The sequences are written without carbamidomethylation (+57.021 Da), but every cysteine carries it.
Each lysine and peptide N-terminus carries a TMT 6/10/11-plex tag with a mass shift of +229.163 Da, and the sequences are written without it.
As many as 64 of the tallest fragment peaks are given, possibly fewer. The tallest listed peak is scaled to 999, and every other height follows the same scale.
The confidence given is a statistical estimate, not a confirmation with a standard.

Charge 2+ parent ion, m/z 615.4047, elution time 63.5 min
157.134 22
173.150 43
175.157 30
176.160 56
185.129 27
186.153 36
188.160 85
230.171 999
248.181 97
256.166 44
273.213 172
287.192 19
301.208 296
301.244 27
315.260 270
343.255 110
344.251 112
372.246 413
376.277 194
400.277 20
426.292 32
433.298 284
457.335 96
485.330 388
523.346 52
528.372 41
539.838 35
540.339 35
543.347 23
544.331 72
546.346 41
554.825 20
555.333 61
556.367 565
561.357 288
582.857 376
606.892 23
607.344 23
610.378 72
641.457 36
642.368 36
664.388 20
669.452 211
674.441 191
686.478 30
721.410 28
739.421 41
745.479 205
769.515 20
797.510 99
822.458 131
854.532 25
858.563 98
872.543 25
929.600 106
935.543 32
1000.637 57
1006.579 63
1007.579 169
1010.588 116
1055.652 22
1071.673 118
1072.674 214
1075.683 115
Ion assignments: 376.277 is y1+ +K, 433.298 is y2+ +G, 561.357 is y3+ +Q, 674.441 is y4+ +I, 745.479 is y5+ +A, 858.563 is y6+ +L, 929.600 is y7+ +A, 301.208 is b1+ +A, 372.246 is b2+ +A, 485.330 is b3+ +L, 556.367 is b4+ +A, 669.452 is b5+ +I, 797.510 is b6+ +Q, 854.532 is b7+ +G, 543.347 is y3-H2O+, 544.331 is y3-NH3+, 273.213 is a1+, 344.251 is a2+, 457.335 is a3+, 528.372 is a4+, 641.457 is a5+, 769.515 is a6+, 606.892 is prec-NH3++, 157.134 is internal-AL-CO, 185.129 is internal-AL, 256.166 is internal-ALA, 230.171 is whole tag
Proposed sequence: AALAIQGK [0.99]
Chemical formula: C50[13C]8H102N12[15N]2O14 | Cleavages seen: 7 of 7 | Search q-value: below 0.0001 | Protein's organism: Mus musculus

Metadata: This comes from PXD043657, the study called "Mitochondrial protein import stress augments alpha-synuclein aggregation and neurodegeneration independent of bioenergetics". Source organism: Mus musculus. Recorded for this sample: material: spinal cord, Triton X-100 insoluble fraction; extract: 0.5% Triton X-100 insoluble fraction. Peptides were generated by digestion with trypsin. These spectra were measured on Orbitrap Fusion Lumos.